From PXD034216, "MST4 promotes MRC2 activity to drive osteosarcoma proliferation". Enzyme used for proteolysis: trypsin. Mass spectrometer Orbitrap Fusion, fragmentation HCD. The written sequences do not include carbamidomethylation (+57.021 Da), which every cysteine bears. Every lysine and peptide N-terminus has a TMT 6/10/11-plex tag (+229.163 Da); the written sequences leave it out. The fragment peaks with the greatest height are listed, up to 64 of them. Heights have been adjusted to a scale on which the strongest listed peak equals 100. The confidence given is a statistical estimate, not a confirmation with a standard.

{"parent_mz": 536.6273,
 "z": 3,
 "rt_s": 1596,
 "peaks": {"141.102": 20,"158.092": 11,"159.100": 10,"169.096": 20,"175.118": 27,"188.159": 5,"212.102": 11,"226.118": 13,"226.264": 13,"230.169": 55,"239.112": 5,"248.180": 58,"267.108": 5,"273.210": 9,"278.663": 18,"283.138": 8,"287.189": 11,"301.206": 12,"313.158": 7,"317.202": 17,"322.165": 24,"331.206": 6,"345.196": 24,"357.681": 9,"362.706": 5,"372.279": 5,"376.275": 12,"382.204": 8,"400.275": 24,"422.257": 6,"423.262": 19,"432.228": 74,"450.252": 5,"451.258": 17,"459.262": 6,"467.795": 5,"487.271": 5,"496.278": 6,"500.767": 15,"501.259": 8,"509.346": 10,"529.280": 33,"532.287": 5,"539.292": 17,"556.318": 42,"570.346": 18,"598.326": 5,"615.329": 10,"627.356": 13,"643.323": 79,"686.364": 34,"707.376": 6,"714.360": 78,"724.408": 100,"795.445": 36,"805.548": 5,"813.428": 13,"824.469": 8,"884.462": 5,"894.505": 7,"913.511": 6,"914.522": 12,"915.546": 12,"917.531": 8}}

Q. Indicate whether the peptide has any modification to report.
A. No, none to report.

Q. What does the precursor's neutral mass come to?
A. The value is 1606.860 Da, the product of (m/z − 1.00728) and 3.

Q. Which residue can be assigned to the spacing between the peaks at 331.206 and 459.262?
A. The residue mass of glutamine (Q) is 128.059, which matches the gap of 128.056.

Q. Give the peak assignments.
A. y1 +R 175.118; y3 +GV 331.206; y4 +Q 459.262; y5 +P 556.318; y5++ 278.663; y6 +A 627.356; y7 +P 724.408; y7++ 362.706; y8 +A 795.445; y9 +V 894.505; b1 +S 317.202; b2 +D 432.228; b3 +P 529.280; b4 +N 643.323; b5 +A 714.360; b6 +V 813.428; b7 +A 884.462; y1-NH3 158.092; y5-NH3 539.292; y7-NH3 707.376; a4 615.329; a5 686.364; internal AP-CO 141.102; internal AP 169.096; internal PN 212.102; internal PQ 226.118; internal PNA 283.138; internal PNAV 382.204; whole tag 230.169

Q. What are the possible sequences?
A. SDPNAVAPAPQGVR (secure)

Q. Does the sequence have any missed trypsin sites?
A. The peptide contains none.

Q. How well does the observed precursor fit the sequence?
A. With a calculated m/z of 536.6283, the error comes to -1.8 ppm.